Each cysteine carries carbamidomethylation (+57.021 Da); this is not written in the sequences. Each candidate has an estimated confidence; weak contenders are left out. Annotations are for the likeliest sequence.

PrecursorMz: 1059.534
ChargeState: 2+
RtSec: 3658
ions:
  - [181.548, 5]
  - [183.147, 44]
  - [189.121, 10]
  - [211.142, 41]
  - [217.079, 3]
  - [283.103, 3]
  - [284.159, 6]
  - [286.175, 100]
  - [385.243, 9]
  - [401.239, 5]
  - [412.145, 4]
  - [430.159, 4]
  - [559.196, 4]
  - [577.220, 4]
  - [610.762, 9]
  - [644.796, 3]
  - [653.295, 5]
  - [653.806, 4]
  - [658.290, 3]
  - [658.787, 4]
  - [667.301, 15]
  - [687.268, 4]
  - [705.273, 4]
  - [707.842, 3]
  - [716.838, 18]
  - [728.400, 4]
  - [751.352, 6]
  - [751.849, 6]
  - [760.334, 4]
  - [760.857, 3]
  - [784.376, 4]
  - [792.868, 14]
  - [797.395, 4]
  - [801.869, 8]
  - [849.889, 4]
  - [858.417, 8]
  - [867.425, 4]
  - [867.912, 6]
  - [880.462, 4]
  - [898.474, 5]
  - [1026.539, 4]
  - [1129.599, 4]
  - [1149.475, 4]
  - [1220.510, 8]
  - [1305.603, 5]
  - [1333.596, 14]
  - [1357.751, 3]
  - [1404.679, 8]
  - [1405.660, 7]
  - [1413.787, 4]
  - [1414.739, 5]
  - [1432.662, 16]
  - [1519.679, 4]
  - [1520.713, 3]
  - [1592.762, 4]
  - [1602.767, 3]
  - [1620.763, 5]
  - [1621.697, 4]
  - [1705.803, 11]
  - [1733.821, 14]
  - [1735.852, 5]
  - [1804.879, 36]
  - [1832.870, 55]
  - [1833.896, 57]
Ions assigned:
int. PL-CO: 183.147
y2: 189.121
int. PL: 211.142
y3: 286.175
y4: 385.243
int. LVST: 401.239
b5-H2O: 430.159
b6-H2O: 559.196
b6: 577.220
b13++: 610.762
b14-H2O++: 658.290
b14-NH3++: 658.787
b14++: 667.301
b7-H2O: 687.268
b7: 705.273
b15-H2O++: 707.842
b15++: 716.838
b16-H2O++: 751.352
b16-NH3++: 751.849
b17-H2O++: 801.869
b18-H2O++: 858.417
b18++: 867.425
b12: 1149.475
b13: 1220.510
a14: 1305.603
b14: 1333.596
y15: 1413.787
b15: 1432.662
b16: 1519.679
b17-H2O: 1602.767
b17: 1620.763
b18: 1733.821
b19: 1832.870
Candidate sequences: {"SGSSEEQGGSSRALVSTLVPLG": "99%"}
Chemical formula: C87H148N26O35 | Explained intensity: 65% | Taxon: Homo sapiens

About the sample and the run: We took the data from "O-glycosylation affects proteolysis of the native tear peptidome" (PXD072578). Organism(s): Homo sapiens. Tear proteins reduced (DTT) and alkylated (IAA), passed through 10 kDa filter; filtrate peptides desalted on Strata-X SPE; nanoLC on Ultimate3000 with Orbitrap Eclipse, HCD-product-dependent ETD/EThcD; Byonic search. A protease was not used on the sample before the peptides were measured. Recorded with HCD fragmentation (instrument: Orbitrap Eclipse).